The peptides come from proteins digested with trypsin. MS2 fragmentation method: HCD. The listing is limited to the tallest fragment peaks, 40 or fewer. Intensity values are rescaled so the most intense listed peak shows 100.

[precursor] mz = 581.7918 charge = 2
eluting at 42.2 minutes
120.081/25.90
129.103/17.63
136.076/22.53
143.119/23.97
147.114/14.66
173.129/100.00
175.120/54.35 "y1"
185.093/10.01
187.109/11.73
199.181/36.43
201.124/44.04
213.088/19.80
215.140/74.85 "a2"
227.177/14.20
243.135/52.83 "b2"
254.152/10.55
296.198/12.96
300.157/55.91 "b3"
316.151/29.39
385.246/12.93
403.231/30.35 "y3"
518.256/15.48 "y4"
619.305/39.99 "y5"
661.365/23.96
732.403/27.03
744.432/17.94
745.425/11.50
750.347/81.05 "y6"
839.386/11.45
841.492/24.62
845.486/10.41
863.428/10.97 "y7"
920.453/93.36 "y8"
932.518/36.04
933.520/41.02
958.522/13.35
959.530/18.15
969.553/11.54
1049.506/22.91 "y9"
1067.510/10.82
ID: LEGIMTDIDR
Confidence: near certain
Also possible: none in contention
Modified residues: none
Calculated monoisotopic mass: 1161.5700 Da
Mass error: -0.8 ppm
Share of listed intensity explained: 44%
Neutral mass: 1161.569 Da
Order not shown by the fragments: I8-D9